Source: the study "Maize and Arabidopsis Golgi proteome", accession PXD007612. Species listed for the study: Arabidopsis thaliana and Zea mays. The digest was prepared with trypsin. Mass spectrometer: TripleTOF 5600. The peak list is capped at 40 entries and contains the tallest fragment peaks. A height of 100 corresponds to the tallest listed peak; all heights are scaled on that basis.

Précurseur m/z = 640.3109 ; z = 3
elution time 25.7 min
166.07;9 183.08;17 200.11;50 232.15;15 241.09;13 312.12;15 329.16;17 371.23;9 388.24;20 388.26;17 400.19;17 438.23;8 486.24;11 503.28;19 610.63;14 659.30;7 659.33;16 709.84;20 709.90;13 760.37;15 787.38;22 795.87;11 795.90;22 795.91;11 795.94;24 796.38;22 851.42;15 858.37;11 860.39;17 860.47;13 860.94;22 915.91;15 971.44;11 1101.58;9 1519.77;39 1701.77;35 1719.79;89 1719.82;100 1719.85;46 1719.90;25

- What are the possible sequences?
  AQEATTSEILAGEDDRGR (confident)

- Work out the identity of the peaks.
  y16 = 1719.82, b2 = 200.11, y14 = 1519.77, y16-H2O = 1701.77, y15++ = 795.90, y15-NH3++ = 787.38, y3 = 388.24, y13++ = 709.84, y4 = 503.28, y16++ = 860.39, b2-NH3 = 183.08, b3 = 329.16, b4 = 400.19, y12++ = 659.33, y14++ = 760.37, y17-NH3++ = 915.91, b3-NH3 = 312.12, y16-H2O++ = 851.42, y2 = 232.15, y4-NH3 = 486.24, y9-NH3 = 971.44, y8-NH3 = 858.37, y10 = 1101.58, y3-NH3 = 371.23

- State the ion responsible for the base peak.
  m/z 1719.82 corresponds to y16, i.e. the last 16 residues (EATTSEILAGEDDRGR), charge 1+.